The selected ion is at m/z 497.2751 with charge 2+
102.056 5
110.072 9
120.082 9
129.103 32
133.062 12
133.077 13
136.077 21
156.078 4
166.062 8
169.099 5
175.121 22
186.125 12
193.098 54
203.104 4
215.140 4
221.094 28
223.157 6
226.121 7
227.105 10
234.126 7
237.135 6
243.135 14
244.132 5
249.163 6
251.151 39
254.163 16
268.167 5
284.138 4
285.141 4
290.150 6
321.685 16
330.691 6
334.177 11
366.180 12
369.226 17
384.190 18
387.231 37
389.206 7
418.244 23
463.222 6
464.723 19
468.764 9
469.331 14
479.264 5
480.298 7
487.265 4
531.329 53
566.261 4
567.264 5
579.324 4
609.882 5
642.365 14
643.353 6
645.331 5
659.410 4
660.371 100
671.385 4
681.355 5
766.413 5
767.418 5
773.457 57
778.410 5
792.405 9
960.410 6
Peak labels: y1 = 175.121; y2 = 290.150; y3 = 418.244; y4 = 531.329; y5 = 660.371; y5 2+ = 330.691; y6 = 773.457; y6 2+ = 387.231; y7 2+ = 468.764; b2 = 221.094; b3 = 334.177; b4 = 463.222; y5-H2O = 642.365; y5-NH3 = 643.353; y5-H2O 2+ = 321.685; a2 = 193.098; int IE-CO = 215.140; int IE = 243.135; int KD = 244.132; immonium E = 102.056; immonium Y = 136.077
Top candidate: GYIEIKDR
Estimated probability: 99%
Could also be: -
PTMs: none
Formula: C44H72N12O14
Matched intensity: 56%
Measured neutral mass: 992.536 Da
Specificity: one end was not made by the enzyme
Order not fixed by the main ion series: none

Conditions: The sample was sourced from Desulfofundulus sp. TPOSR. The sample: strain: TPOSR (DSM 110707); genome: GCF_011393055.1; material: cells; treatment: methanol (20 mM) as electron donor; time: mid-exponential phase. Digestion was done with trypsin. Run on Orbitrap Exploris 480, fragmented with HCD.